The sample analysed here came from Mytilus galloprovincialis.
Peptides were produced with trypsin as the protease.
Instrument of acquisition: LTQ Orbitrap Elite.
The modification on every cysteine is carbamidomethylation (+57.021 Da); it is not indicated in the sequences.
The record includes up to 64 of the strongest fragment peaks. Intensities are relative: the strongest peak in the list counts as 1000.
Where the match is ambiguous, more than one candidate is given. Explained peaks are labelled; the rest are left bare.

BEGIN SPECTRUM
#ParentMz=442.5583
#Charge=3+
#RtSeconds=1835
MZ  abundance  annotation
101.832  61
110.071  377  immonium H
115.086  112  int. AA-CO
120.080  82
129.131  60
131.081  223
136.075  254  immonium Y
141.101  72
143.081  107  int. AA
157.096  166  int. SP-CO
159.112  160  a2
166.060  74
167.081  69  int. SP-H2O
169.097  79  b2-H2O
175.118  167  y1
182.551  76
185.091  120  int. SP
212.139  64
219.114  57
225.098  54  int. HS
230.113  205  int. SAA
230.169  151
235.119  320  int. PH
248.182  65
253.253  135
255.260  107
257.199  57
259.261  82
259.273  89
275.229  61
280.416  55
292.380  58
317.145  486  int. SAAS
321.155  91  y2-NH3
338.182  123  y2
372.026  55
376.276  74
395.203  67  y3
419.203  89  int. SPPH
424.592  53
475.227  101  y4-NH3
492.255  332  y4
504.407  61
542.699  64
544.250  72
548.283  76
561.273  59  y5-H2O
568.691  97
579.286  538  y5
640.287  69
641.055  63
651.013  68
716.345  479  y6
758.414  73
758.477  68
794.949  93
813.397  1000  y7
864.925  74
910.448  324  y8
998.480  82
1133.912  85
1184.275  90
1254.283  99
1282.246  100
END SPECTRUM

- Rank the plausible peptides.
  VSAASPPHSPGYR
Match probability: 99%
Could also be: none found

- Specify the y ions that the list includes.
  y1, y2, y3, y4, y5, y6, y7 and y8.